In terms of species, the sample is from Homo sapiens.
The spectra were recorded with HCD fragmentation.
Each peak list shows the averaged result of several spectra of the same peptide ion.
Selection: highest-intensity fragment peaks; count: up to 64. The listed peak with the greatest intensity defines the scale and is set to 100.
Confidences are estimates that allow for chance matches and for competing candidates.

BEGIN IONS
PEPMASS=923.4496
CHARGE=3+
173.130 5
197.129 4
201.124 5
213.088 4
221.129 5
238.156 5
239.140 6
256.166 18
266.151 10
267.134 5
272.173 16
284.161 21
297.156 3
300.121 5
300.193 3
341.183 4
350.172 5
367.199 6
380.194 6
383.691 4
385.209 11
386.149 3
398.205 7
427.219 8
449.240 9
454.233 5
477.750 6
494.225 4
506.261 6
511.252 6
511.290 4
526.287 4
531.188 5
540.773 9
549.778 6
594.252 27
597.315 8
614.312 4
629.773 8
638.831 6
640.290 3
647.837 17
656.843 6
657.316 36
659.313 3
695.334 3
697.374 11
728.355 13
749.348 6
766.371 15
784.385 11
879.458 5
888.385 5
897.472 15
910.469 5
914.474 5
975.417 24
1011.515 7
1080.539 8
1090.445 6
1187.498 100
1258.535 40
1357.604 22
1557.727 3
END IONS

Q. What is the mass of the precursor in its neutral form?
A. 2767.327 Da, which is the difference m/z − 1.00728 multiplied by 3.

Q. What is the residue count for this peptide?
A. A total of 27 residues.

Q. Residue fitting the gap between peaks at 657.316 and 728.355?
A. The peaks are 71.039 apart, matching alanine (A) with residue mass 71.037.

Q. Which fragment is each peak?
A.
272.173,y2 +PR
657.316,y5 +PC(cam)Q
728.355,y6 +A
888.385,y7 +C(cam)
975.417,y8 +S
1090.445,y9 +D
1187.498,y10 +P
594.252,y10^2
1258.535,y11 +A
629.773,y11^2
1357.604,y12 +V
1557.727,y14 +TV
284.161,b2 +(ac)-QI
385.209,b3 +T
784.385,b8
897.472,b9 +I
1011.515,b11 +GG
640.290,y5-NH3
266.151,b2-H2O
267.134,b2-NH3
367.199,b3-H2O
454.233,b4-H2O
511.252,b5-H2O
695.334,b7-H2O
766.371,b8-H2O
879.458,b9-H2O
1080.539,b12-H2O
256.166,a2
173.130,internal-SI-CO
201.124,internal-SI
213.088,internal-PD
300.121,internal-PDS
300.193,internal-TVV
386.149,internal-PC(cam)Q
531.188,internal-PDSC(cam)A

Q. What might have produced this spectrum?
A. (ac)-QITSGPSAIGGSITVVAPDSC(cam)APC(cam)QPR, probability 0.99